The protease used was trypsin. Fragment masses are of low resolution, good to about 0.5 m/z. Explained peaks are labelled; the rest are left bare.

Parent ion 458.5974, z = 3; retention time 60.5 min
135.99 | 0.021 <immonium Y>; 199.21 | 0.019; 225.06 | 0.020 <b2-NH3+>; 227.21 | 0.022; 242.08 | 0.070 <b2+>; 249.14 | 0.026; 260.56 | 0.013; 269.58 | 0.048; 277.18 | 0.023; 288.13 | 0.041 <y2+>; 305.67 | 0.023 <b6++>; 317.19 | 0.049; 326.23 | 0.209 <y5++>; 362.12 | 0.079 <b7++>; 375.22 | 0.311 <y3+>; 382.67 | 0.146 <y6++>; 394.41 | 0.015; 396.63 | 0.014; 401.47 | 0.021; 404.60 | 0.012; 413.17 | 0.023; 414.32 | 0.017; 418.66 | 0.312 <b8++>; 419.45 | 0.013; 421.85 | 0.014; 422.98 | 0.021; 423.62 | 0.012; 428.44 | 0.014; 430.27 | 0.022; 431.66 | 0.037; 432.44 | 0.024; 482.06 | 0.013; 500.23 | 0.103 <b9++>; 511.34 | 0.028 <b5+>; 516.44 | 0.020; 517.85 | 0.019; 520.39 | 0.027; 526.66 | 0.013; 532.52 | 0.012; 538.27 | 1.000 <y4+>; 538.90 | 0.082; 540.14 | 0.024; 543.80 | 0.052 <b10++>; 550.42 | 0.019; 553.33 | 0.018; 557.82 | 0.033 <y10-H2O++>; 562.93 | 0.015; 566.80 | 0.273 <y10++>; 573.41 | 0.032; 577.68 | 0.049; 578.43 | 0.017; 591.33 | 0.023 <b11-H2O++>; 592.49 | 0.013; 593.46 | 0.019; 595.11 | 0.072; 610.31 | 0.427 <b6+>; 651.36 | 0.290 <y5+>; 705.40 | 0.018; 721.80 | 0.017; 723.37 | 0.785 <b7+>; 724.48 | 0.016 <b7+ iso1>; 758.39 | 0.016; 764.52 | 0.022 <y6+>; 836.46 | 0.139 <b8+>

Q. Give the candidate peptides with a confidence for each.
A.
1. LQPDGVILYSIR: 99%